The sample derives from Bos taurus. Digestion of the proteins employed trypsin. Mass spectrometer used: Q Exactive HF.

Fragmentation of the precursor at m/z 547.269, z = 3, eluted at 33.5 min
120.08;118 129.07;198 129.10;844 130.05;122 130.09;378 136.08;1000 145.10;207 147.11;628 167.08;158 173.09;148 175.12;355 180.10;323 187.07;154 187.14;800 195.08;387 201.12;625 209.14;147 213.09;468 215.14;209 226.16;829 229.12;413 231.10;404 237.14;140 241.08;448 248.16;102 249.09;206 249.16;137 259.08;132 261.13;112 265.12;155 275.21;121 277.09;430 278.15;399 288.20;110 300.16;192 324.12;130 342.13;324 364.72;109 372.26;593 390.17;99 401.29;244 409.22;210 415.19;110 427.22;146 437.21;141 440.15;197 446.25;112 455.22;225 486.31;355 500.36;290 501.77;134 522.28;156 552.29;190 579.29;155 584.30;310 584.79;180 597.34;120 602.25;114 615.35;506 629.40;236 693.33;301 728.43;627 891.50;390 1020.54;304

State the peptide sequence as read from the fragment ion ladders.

Neutral precursor mass: 1638.785 Da, from m/z 547.269 at charge 3+.

The y series goes from the C-terminus, and its starting value is water plus a proton (19.018):
y1 147.11: +128.09 = K
y2 275.21: +128.10 = K
y3 372.26: +97.05 = P
y4 486.31: +114.05 = N
y5 615.35: +129.04 = E
y6 728.43: +113.08 = L/I
y7 891.50: +163.07 = Y
y8 1020.54: +129.04 = E
From the final y ion to the full peptide (MH+): 619.25 = a gap of unknown composition

Combined: [619.25 Da]EYLENPKK. These steps give only the mass of each gap. Any L could be I.

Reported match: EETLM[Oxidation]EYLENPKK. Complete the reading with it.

- EETLM[Oxidation]: calculated 619.252, observed 619.25
Whole peptide: calculated 1638.781 Da, measured 1638.785.

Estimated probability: 99%
Peak labels:
147.11 y1
275.21 y2
372.26 y3
486.31 y4
615.35 y5
728.43 y6
364.72 y6^2+
891.50 y7
446.25 y7^2+
1020.54 y8
129.10 y1-H2O
130.09 y1-NH3
597.34 y5-H2O
501.77 y8-H2O^2+
241.08 b2-H2O
342.13 b3-H2O
455.22 b4-H2O
602.25 b5-H2O
231.10 a2
390.17 internal LM[Oxidation]E
440.15 internal M[Oxidation]EY
136.08 Imm-Y